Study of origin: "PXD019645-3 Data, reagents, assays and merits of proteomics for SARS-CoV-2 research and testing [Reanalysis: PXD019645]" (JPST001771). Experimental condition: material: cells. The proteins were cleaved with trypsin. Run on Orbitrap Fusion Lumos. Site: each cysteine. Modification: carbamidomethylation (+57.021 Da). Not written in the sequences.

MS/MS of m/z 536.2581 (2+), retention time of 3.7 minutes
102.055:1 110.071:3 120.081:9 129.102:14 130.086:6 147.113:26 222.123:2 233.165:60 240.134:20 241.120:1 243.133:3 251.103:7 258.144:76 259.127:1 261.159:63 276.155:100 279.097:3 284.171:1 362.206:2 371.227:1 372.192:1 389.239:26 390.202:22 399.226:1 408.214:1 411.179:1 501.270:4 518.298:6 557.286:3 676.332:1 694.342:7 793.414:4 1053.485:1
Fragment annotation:
y(1) 147.113
y(2) 284.171
y(4) 557.286
y(5) 694.342
y(6) 793.414
b(2) 279.097
y(1)-H2O 129.102
y(1)-NH3 130.086
a(2) 251.103
H immonium 110.071
Candidate: DYVHCLHK
Chance of being right: 90%
Could also be: n/a
Monoisotopic mass: 1070.4967 Da
Neutral mass: 1070.502 Da
Residues the ladder does not order: D1-Y2, C5-L6